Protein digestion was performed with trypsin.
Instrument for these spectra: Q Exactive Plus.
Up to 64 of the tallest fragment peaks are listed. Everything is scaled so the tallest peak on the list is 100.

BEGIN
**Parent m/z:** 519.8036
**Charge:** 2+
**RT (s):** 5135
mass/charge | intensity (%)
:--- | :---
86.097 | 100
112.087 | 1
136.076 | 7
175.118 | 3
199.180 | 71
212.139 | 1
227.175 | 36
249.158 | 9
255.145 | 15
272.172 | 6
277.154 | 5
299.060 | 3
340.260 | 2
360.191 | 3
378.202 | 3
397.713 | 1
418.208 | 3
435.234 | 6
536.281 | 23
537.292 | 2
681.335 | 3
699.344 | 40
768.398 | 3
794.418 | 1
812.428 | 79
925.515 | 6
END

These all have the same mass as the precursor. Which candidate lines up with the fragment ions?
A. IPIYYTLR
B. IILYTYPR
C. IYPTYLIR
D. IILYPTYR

IILYTYPR, candidate B. Count the b and y ions that match: 2 for A, 9 for B, 3 for C and 7 for D.

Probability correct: 99%
Labelled peaks:
m/z 175.118: y1
m/z 272.172: y2
m/z 435.234: y3
m/z 536.281: y4
m/z 699.344: y5
m/z 812.428: y6
m/z 925.515: y7
m/z 227.175: b2
m/z 340.260: b3
m/z 255.145: y2-NH3
m/z 418.208: y3-NH3
m/z 681.335: y5-H2O
m/z 794.418: y6-H2O
m/z 397.713: y6-H2O 2+
m/z 199.180: a2
m/z 249.158: internal-LY-CO
m/z 277.154: internal-LY
m/z 360.191: internal-LYT-H2O
m/z 378.202: internal-LYT
m/z 86.097: imm L/I
m/z 112.087: imm R-NH3
m/z 136.076: imm Y